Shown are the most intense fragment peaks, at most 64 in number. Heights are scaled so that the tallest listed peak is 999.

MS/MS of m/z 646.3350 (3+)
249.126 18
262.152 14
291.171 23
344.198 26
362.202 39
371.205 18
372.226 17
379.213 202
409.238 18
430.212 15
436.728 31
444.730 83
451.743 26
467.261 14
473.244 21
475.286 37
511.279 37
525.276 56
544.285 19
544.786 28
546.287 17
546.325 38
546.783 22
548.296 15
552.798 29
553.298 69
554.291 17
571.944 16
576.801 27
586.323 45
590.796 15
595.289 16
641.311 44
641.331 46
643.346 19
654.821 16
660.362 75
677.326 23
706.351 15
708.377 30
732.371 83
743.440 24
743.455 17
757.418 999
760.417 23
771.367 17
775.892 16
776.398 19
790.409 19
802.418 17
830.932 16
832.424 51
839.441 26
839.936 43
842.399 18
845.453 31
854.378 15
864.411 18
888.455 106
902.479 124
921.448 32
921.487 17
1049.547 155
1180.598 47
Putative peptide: MKPFVELGFMPNALASGK, near certain
Mods: none
Molecular formula: C89H141N21O23S2
Precursor error: -6.1 ppm
Explained intensity: 73%
Cleavages seen: 11 of 17
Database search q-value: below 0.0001
Order not fixed by the main ion series: M1-K2, P3-E6, S16-K18
Marked peaks: 757.418 is y(8), 379.213 is y(8)(2+), 1049.547 is b(9), 902.479 is b(8), 888.455 is y(9), 444.730 is y(9)(2+), 732.371 is b(6), 660.362 is y(7), 525.276 is b(9)(2+), 1180.598 is b(10), 586.323 is internal-PFVEL, 839.936 is y(16)(2+) iso1, 362.202 is y(4), 546.325 is y(6), 475.286 is y(5), 845.453 is b(7), 708.377 is y(14)-H2O(2+), 344.198 is y(4)-H2O, 451.743 is b(8)(2+), 839.441 is y(16)(2+), 291.171 is y(3), 546.783 is y(11)(2+), 643.346 is y(7)-NH3, 554.291 is internal-PNALAS, 830.932 is y(16)-NH3(2+), 590.796 is b(10)(2+), 467.261 is internal-PNALA

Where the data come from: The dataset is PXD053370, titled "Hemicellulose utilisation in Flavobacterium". Sample from Flavobacterium sp. F52. Digested with trypsin. Run on Orbitrap Fusion.